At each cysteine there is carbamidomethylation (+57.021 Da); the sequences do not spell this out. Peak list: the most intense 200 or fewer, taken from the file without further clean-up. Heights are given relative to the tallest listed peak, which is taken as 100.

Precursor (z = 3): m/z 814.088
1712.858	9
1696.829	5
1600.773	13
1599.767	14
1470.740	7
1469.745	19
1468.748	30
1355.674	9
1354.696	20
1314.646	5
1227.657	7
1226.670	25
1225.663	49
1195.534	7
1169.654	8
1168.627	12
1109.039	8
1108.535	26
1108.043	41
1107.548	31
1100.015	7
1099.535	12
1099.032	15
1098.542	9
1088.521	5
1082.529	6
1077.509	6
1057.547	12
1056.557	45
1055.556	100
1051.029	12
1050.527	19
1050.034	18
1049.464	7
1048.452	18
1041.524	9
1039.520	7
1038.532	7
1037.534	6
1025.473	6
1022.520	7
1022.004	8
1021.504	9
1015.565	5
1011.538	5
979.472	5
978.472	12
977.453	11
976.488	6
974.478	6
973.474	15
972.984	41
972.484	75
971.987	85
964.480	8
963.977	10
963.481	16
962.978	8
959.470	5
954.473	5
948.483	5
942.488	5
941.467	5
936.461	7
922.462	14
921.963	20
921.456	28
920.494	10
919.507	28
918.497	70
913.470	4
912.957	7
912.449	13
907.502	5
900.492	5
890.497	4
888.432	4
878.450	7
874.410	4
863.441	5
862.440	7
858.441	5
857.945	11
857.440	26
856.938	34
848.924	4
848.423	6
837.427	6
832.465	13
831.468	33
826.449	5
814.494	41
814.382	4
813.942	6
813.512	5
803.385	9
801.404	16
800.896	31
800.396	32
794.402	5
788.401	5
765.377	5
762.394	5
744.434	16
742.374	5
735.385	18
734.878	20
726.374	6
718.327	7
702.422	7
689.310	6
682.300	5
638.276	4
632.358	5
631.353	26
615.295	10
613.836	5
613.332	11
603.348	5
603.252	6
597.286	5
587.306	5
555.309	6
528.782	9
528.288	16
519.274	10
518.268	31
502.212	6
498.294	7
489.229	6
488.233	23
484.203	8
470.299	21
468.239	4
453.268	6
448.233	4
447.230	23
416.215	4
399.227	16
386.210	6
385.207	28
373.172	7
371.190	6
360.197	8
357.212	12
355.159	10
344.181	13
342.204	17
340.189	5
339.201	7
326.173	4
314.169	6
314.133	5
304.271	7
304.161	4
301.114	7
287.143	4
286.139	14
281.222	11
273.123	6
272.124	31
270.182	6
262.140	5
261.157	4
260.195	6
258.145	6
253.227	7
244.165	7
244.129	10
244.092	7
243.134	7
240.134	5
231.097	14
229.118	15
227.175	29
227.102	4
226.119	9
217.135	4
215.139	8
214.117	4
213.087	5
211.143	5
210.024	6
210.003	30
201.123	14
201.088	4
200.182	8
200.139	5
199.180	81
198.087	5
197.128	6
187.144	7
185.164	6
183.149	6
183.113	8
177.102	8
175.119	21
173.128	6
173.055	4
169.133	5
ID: LLDGVTELMNEGIHSSLLASNAR (prob. 99%)
Modified residues: none
Bonds covered: 20 of 22
Source protein: Selenide, water dikinase (TGGT1_280560, S7UU79)
Species: Toxoplasma gondii
Measured neutral mass: 2439.242 Da
Identified fragments: {"173.055": "int DG", "173.128": "int VT-28", "175.119": "y1", "183.113": "int VT-18", "199.180": "a2", "200.182": "a2 13C", "201.123": "int VT", "213.087": "int TE-18", "215.139": "int EL-28", "227.175": "b2", "229.118": "int LD", "231.097": "int TE", "240.134": "int GVT-18", "243.134": "int EL", "244.092": "int NE", "258.145": "int GVT", "272.124": "int DGV", "286.139": "int LDG", "287.143": "int LDG 13C", "301.114": "int NEG", "326.173": "int TEL-18", "342.204": "b3", "344.181": "int TEL", "360.197": "y3", "373.172": "int DGVT", "385.207": "int LDGV", "386.210": "int LDGV 13C", "399.227": "b4", "447.230": "y4", "448.233": "y4 13C", "470.299": "a5", "498.294": "b5", "518.268": "y5", "519.274": "y5 13C", "528.288": "y10^2", "613.332": "y12^2", "613.836": "y12^2 13C", "631.353": "y6", "632.358": "y6 13C", "726.374": "y14-17^2", "734.878": "y14^2", "735.385": "y14^2 13C", "744.434": "y7", "800.396": "y15^2", "800.896": "y15^2 13C", "801.404": "y15^2 13C2", "831.468": "y8", "832.465": "y8 13C", "848.423": "y16-17^2", "848.924": "y16-17^2 13C", "856.938": "y16^2", "857.440": "y16^2 13C", "857.945": "y16^2 13C2", "858.441": "y16^2 13C3", "900.492": "y9-18", "912.449": "y17-18^2", "912.957": "y17-18^2 13C", "918.497": "y9", "919.507": "y9 13C", "921.456": "y17^2", "921.963": "y17^2 13C", "922.462": "y17^2 13C2", "962.978": "y18-18^2", "963.481": "y18-17^2", "963.977": "y18-17^2 13C", "964.480": "y18-17^2 13C2", "971.987": "y18^2", "972.484": "y18^2 13C", "972.984": "y18^2 13C2", "1021.504": "y19^2", "1022.004": "y19^2 13C", "1037.534": "y10-18", "1038.532": "y10-17", "1041.524": "y20-17^2", "1050.034": "y20^2", "1050.527": "y20^2 13C", "1051.029": "y20^2 13C2", "1055.556": "y10", "1056.557": "y10 13C", "1098.542": "y21-18^2", "1099.032": "y21-17^2", "1099.535": "y21-17^2 13C", "1107.548": "y21^2", "1108.043": "y21^2 13C", "1108.535": "y21^2 13C2", "1109.039": "y21^2 13C3", "1168.627": "y11", "1225.663": "y12", "1226.670": "y12 13C", "1354.696": "y13", "1468.748": "y14", "1469.745": "y14 13C", "1470.740": "y14 13C2", "1599.767": "y15", "1600.773": "y15 13C", "1696.829": "b16", "1712.858": "y16"}

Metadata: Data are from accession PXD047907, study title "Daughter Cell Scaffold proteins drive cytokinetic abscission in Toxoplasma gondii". The sample was obtained from Toxoplasma gondii GT1. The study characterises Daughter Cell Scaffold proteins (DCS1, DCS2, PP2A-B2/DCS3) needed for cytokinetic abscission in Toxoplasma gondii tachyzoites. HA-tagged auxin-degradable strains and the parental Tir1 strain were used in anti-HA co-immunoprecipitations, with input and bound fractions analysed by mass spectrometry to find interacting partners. The sample: material: tachyzoites. Digestion protease: trypsin. Acquisition was done on Q Exactive.